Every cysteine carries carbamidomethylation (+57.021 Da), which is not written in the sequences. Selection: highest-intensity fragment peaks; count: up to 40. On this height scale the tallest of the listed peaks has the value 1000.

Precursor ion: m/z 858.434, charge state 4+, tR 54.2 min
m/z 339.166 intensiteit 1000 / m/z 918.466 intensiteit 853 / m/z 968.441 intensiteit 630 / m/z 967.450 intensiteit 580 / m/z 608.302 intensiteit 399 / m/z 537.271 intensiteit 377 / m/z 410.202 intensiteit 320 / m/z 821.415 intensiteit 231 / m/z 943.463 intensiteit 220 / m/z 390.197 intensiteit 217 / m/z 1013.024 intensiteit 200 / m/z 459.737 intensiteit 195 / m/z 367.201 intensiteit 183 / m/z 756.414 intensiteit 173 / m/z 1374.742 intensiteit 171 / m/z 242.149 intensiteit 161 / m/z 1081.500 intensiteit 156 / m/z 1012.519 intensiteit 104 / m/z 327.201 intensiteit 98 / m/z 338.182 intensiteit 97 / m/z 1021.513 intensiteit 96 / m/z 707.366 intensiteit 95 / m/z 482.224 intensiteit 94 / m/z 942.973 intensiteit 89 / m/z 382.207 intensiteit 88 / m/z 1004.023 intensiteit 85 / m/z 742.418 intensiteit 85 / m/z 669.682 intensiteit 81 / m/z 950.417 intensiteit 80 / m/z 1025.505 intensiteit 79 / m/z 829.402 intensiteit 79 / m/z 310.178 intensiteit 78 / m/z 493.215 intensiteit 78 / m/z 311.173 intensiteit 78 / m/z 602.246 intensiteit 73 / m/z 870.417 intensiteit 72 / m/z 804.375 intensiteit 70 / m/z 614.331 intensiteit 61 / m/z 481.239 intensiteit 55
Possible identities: {"GVAFAKRIETGMIHVNDTTINDEPNVAFGGEK": "90%"}
Mods: none; Calculated monoisotopic mass: 3429.6987 Da; Share of listed intensity explained: 42%; Source protein: Benzaldehyde dehydrogenase YfmT (yfmT, O06478); Location: 421-452; Organism: Bacillus subtilis; Measured neutral mass: 3429.707 Da; Residues the ladder does not order: G1-I13, V15-T19, I20-E23, G29-K32
Fragment ions:
m/z 339.166 intensiteit 1000 [?] / m/z 918.466 intensiteit 853 [y9+] / m/z 968.441 intensiteit 630 [?] / m/z 967.450 intensiteit 580 [?] / m/z 608.302 intensiteit 399 [y6+] / m/z 537.271 intensiteit 377 [y5+] / m/z 410.202 intensiteit 320 [?] / m/z 821.415 intensiteit 231 [y8+] / m/z 943.463 intensiteit 220 [?] / m/z 390.197 intensiteit 217 [y4+] / m/z 1013.024 intensiteit 200 [b19-NH3++] / m/z 459.737 intensiteit 195 [y9++] / m/z 367.201 intensiteit 183 [?] / m/z 756.414 intensiteit 173 [b14++] / m/z 1374.742 intensiteit 171 [b13+] / m/z 242.149 intensiteit 161 [?] / m/z 1081.500 intensiteit 156 [?] / m/z 1012.519 intensiteit 104 [b19-H2O++] / m/z 327.201 intensiteit 98 [?] / m/z 338.182 intensiteit 97 [?] / m/z 1021.513 intensiteit 96 [b19++] / m/z 707.366 intensiteit 95 [y7+] / m/z 482.224 intensiteit 94 [?] / m/z 942.973 intensiteit 89 [?] / m/z 382.207 intensiteit 88 [int. PNVA] / m/z 1004.023 intensiteit 85 [?] / m/z 742.418 intensiteit 85 [?] / m/z 669.682 intensiteit 81 [?] / m/z 950.417 intensiteit 80 [?] / m/z 1025.505 intensiteit 79 [?] / m/z 829.402 intensiteit 79 [?] / m/z 310.178 intensiteit 78 [?] / m/z 493.215 intensiteit 78 [?] / m/z 311.173 intensiteit 78 [int. PNV] / m/z 602.246 intensiteit 73 [?] / m/z 870.417 intensiteit 72 [?] / m/z 804.375 intensiteit 70 [y8-NH3+] / m/z 614.331 intensiteit 61 [?] / m/z 481.239 intensiteit 55 [?]

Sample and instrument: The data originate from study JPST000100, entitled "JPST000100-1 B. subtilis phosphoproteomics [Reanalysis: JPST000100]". The origin of the sample is Bacillus subtilis. Experimental condition: extract: phosphopeptide enrichment. The protease here was trypsin. Instrument | TripleTOF 5600.